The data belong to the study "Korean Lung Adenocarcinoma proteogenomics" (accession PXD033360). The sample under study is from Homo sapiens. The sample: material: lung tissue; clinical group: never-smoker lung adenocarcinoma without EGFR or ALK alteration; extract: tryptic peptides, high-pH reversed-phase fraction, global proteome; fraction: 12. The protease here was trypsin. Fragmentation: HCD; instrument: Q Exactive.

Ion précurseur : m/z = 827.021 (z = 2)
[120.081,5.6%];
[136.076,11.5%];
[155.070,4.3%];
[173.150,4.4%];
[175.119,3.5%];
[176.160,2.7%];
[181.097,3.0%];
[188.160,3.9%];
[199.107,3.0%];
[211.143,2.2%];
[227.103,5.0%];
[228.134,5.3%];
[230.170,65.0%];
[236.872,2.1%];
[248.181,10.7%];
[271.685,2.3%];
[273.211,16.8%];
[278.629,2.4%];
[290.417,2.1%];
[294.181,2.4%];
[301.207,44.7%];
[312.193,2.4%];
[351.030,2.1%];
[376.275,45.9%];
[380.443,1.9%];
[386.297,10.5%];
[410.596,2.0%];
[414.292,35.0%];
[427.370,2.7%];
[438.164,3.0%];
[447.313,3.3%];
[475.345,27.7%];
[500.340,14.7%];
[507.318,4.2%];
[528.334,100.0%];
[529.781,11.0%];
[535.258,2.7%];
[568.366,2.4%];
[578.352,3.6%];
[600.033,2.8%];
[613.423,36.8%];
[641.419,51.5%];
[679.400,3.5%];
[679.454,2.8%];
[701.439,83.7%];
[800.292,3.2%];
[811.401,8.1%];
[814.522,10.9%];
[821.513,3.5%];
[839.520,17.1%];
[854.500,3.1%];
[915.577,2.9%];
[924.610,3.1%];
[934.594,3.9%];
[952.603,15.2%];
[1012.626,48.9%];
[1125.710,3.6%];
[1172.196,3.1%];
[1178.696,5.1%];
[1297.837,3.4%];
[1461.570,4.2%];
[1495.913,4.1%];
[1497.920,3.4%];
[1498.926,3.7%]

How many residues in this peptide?
Its length is 11 residues.

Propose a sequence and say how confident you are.
1. [+229.1629]-ALNLPTLPEVK[+229.1629] [0.99]

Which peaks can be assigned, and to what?
y1 (376.275); y2 (475.345); y4 (701.439); y5 (814.522); y6 (915.577); y7 (1012.626); y8 (1125.710); b1 (301.207); b2 (414.292); b3 (528.334); b4 (641.419); b6 (839.520); b7 (952.603); b9 (1178.696); b6-H2O (821.513); b7-H2O (934.594); a1 (273.211); a2 (386.297); a3 (500.340); a4 (613.423); a7 (924.610); int(PT-H2O) (181.097); int(PT) (199.107); int(LP) (211.143); int(PE) (227.103); int(LN) (228.134); int(LPT-H2O) (294.181); int(LPT) (312.193); whole tag (230.170)